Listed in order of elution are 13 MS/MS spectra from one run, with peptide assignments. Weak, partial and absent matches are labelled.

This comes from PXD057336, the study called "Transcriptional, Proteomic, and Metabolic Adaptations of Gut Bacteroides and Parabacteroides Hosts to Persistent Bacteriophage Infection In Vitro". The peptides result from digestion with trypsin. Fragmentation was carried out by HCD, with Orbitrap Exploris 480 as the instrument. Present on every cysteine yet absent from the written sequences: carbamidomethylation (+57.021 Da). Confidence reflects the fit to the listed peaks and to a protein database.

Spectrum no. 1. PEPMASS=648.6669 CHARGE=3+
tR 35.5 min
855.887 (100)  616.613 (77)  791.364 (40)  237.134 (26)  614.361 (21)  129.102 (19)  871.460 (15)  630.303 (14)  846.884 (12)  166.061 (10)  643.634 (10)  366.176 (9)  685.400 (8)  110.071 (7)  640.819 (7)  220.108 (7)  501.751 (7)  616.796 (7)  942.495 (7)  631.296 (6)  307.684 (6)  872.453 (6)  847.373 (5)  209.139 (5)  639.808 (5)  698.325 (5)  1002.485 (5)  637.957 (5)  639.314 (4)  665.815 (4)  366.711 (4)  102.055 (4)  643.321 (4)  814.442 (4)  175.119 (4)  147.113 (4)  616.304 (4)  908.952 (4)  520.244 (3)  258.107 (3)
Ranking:
* AGEKEVQM(ox)AIDAAMKAHK	90%
Modifications: oxidation on M8; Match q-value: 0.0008
Identified fragments:
147.113,y1
871.460,y8
258.107,b3
630.303,b12^2
665.815,b13^2
129.102,y1-H2O
102.055,E immonium
110.071,H immonium

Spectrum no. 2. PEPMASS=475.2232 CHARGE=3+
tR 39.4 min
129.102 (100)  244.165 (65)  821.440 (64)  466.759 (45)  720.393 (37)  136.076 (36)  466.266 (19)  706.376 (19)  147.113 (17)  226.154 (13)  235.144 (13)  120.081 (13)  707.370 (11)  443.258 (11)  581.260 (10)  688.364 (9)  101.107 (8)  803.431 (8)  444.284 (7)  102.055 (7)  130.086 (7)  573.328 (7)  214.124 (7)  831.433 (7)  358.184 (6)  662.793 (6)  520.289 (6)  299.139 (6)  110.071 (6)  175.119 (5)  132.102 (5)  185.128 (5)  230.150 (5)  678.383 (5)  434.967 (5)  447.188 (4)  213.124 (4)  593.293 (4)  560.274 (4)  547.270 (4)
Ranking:
* VYYNNHKDEEI	90%
Modifications: none; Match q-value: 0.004
Identified fragments:
132.102,y1
581.260,y9^2
662.793,y10^2
235.144,a2
101.107,K immonium
102.055,E immonium
110.071,H immonium
136.076,Y immonium
Probably mixed in: KTFESLPK (2+, m/z 475.27): y1 147.113, b2 230.150, y2 244.165, y4 444.284, y5 573.328, b5 593.293, b6 706.376, y6 720.393, b7 803.431, y7 821.440

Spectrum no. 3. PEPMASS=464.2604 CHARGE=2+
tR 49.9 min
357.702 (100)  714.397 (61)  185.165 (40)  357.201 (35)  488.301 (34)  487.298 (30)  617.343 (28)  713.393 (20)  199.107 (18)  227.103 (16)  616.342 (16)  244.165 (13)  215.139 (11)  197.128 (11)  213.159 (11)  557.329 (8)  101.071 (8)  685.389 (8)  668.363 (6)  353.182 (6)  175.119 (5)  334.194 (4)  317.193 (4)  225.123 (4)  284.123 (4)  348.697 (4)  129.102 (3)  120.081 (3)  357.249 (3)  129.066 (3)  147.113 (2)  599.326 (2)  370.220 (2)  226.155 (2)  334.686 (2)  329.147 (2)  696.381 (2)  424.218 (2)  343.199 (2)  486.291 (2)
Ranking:
* EIQAELPK	90%
Modifications: none; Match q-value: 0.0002
Identified fragments:
147.113,y1
244.165,y2
357.249,y3
486.291,y4
557.329,y5
685.389,y6
343.199,y6^2
129.102,y1-H2O
226.155,y2-H2O
668.363,y6-NH3
334.194,y6-H2O^2
334.686,y6-NH3^2
225.123,b2-H2O
353.182,b3-H2O
424.218,b4-H2O
215.139,a2
101.071,Q immonium
Probably mixed in: LVPEGIAAR (2+, m/z 463.28): y1 175.119, b2 213.159, y3 317.193, y5 487.298, y6 616.342, y7 713.393

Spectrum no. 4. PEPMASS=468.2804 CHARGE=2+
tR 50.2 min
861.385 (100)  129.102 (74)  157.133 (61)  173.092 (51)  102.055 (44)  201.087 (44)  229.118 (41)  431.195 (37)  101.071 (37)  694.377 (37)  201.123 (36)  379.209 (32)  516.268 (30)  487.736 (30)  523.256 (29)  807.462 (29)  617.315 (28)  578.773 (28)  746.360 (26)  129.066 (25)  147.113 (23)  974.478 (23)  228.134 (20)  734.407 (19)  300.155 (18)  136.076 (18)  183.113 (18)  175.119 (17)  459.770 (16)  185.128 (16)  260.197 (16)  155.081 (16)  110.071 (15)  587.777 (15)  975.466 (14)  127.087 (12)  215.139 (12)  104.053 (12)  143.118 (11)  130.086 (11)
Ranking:
* KLSFAELK	85%
Modifications: none; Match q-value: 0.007
Identified fragments:
147.113,y1
260.197,y2
694.377,y6
807.462,y7
129.102,y1-H2O
130.086,y1-NH3
459.770,precursor-NH3^2
102.055,E immonium
Probably mixed in: GAVEAIDETHGFR (3+, m/z 467.90): b2 129.066, y1 175.119, b3 228.134, y3 379.209, y4 516.268, y5 617.315, y6 746.360, y7 861.385

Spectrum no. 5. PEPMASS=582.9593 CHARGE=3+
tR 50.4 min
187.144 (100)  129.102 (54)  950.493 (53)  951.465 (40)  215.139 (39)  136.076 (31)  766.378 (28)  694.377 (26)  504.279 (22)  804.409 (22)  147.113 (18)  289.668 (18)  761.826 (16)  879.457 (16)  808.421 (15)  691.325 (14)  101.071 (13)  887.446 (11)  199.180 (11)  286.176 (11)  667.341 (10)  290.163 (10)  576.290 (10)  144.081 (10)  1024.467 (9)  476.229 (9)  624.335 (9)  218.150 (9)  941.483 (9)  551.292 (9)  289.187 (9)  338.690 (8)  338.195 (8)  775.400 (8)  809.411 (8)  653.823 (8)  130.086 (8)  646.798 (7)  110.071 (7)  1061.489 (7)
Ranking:
* SKPGAPMHGFTANYIR	60%
* KKWMFSAMLDNTFK	15%
The evidence is split between these peptides.
Identified fragments for the first candidate:
941.483,y8
653.823,y11^2
766.378,y14^2
110.071,H immonium
136.076,Y immonium
Probably mixed in: TLAANPSYSIK (2+, m/z 582.82): y1 147.113, b2 215.139, b3 286.176, y6 694.377, y7 808.421, y8 879.457, y9 950.493

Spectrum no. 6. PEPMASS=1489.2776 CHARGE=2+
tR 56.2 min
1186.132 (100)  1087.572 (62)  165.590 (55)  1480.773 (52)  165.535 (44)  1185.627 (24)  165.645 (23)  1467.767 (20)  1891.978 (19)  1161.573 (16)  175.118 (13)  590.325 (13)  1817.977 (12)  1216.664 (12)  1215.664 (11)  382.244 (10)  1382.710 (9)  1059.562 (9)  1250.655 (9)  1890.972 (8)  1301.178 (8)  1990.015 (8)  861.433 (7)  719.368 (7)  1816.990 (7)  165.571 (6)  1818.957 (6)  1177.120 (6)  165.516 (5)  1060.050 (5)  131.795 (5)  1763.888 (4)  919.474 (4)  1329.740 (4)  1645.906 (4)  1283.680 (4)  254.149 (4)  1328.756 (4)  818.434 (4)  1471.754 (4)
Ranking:
* ITYTEPGVKGDTATNTLKPATVESGATVR	90%
Modifications: none; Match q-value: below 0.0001
Identified fragments:
175.118,y1
590.325,y6
719.368,y7
818.434,y8
919.474,y9
1087.572,y11
1215.664,y12
1328.756,y13
1816.990,y18
1185.627,y24^2
861.433,b8
1161.573,b11
1890.972,b18
1177.120,y24-NH3^2
1480.773,precursor-NH3^2
254.149,internal-PGV
382.244,internal-PGVK
1216.664,y12 iso1

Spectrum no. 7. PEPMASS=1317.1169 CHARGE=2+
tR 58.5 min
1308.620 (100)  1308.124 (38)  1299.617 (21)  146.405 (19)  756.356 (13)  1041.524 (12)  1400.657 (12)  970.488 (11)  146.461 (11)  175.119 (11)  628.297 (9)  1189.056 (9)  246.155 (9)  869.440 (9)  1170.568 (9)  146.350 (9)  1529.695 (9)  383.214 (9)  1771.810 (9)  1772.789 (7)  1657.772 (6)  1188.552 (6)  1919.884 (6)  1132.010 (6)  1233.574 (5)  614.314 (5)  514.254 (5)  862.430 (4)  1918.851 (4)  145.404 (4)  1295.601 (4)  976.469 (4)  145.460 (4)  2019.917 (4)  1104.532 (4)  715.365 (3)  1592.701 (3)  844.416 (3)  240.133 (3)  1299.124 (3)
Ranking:
* EKLNETFNQETEEATLQNMHAR	99%
Modifications: none; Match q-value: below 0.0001
Identified fragments:
175.119,y1
246.155,y2
383.214,y3
514.254,y4
628.297,y5
756.356,y6
869.440,y7
970.488,y8
1041.524,y9
1170.568,y10
1299.617,y11
1400.657,y12
1529.695,y13
1657.772,y14
1771.810,y15
2019.917,y17
1132.010,y19^2
1188.552,y20^2
614.314,b5
715.365,b6
862.430,b7
976.469,b8
1104.532,b9
1233.574,b10
1592.701,b13
240.133,b2-H2O
844.416,b7-H2O
1189.056,y20^2 iso1

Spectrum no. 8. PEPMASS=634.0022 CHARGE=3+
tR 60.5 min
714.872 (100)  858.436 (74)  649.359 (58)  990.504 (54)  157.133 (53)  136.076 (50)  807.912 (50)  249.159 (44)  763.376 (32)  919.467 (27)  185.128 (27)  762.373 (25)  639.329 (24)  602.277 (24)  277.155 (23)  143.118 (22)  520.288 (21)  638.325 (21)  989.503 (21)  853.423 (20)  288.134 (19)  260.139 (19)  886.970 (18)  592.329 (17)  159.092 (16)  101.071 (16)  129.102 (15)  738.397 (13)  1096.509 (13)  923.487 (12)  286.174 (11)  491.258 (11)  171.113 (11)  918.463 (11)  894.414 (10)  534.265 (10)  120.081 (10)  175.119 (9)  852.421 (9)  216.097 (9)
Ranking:
* AITWMNSTVNGRPVTPR	90%
Modifications: none; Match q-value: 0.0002
Identified fragments:
175.119,y1
592.329,y11^2
714.872,y13^2
807.912,y14^2
858.436,y15^2
185.128,b2
286.174,b3
157.133,a2
260.139,internal-TW-CO
288.134,internal-TW
159.092,W immonium
Probably mixed in: YLAGVLDSNASR (2+, m/z 633.33): b2 277.155, y5 534.265, y7 762.373, y9 918.463, y10 989.503

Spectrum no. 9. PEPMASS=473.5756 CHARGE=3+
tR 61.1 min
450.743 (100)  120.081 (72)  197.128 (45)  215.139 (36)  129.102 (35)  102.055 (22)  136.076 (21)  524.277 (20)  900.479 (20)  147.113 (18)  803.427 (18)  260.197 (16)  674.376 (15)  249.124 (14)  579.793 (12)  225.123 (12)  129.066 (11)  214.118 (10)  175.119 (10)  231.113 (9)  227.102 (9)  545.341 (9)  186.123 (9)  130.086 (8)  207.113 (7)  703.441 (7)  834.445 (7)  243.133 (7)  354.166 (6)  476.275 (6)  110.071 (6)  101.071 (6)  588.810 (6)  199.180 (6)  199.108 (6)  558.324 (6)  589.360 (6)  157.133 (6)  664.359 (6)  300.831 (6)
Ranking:
* EIEFPEELKER	99%
Modifications: none; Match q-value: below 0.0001
Identified fragments:
175.119,y1
545.341,y4
803.427,y6
900.479,y7
450.743,y7^2
524.277,y8^2
243.133,b2
579.793,y9-H2O^2
225.123,b2-H2O
354.166,b3-H2O
102.055,a1
215.139,a2
199.108,internal-PE-CO
227.102,internal-PE
120.081,F immonium

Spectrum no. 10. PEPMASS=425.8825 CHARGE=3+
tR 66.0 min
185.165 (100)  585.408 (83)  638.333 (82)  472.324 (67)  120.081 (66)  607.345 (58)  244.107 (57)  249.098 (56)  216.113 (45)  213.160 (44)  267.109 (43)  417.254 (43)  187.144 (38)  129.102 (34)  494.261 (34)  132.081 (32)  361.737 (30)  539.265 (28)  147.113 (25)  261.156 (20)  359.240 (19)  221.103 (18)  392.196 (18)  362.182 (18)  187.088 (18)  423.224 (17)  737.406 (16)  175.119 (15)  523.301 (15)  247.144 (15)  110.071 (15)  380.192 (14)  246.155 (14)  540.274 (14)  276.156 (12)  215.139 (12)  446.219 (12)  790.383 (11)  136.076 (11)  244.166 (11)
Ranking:
* TLEDFFAAHPK	80%
Identified fragments:
147.113,y1
244.166,y2
523.301,y5
215.139,b2
129.102,y1-H2O
187.144,a2
110.071,H immonium
120.081,F immonium
Probably mixed in: LVVFMNK (2+, m/z 425.75): b2 213.160, y2 261.156, y3 392.196, y4 539.265, y5 638.333, y6 737.406

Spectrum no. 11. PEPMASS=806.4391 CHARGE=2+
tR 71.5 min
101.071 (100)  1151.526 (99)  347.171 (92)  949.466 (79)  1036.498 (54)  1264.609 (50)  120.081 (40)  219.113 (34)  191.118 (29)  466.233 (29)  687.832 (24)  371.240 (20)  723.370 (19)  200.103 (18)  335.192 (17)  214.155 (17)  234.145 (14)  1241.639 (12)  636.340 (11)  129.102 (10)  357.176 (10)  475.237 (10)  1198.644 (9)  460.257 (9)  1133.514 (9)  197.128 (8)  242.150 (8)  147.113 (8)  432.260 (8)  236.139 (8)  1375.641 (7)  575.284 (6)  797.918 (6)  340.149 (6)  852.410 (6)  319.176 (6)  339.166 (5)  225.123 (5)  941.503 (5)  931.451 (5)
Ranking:
* KGEVGSILNEVDPVR	60%
Identified fragments:
371.240,y3
941.503,y8
1198.644,y11
1241.639,b12
797.918,precursor-NH3^2
Probably mixed in: FAQIDSPESGIMTSK (2+, m/z 805.89): y1 147.113, b2 219.113, y2 234.145, y3 335.192, b3 347.171, b4 460.257, y4 466.233, b5 575.284, y6 636.340, y7 723.370, y8 852.410, y9 949.466, y10 1036.498, y11 1151.526, y12 1264.609

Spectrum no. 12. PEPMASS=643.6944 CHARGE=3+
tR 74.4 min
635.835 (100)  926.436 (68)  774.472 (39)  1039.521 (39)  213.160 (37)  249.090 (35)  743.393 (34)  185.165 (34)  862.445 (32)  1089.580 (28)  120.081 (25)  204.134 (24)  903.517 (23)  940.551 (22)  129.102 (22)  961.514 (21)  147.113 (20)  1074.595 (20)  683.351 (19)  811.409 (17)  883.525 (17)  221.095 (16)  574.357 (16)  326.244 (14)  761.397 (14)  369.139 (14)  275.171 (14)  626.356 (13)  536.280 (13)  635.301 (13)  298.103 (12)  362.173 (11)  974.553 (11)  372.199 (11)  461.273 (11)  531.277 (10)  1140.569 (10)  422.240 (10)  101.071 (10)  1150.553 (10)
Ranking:
* ASIVLVNKDFVPEQEIK	60%
Identified fragments:
147.113,y1
743.393,y6
372.199,y6^2
940.551,b9
129.102,y1-H2O
101.071,Q immonium
120.081,F immonium
Probably mixed in: M(ox)TIDQFNFAGK (2+, m/z 644.30): y2 204.134, b2 249.090, y3 275.171, b3 362.173, y4 422.240, y5 536.280, y6 683.351, y7 811.409, y8 926.436, y9 1039.521, y10 1140.569

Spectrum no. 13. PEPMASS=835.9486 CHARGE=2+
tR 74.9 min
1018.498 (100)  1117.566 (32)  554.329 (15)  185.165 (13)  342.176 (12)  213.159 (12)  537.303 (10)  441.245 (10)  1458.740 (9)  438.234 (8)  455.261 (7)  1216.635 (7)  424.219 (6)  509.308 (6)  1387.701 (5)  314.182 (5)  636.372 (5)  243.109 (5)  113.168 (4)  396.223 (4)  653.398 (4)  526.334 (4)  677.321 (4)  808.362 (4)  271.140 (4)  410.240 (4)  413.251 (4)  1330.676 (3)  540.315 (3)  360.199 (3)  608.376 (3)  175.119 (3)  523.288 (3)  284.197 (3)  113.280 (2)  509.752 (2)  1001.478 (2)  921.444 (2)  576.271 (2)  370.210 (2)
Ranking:
* IVAGNVVPLMTSEGQR	99%
Modifications: none; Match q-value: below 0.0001
Identified fragments:
175.119,y1
360.199,y3
576.271,y5
677.321,y6
808.362,y7
921.444,y8
1018.498,y9
509.752,y9^2
1117.566,y10
1216.635,y11
1330.676,y12
1387.701,y13
1458.740,y14
213.159,b2
284.197,b3
455.261,b5
554.329,b6
653.398,b7
1001.478,y9-NH3
438.234,b5-NH3
537.303,b6-NH3
636.372,b7-NH3
185.165,a2
526.334,a6
243.109,internal-AGN
271.140,internal-GNV
342.176,internal-VAGN
370.210,internal-GNVV
410.240,internal-NVVP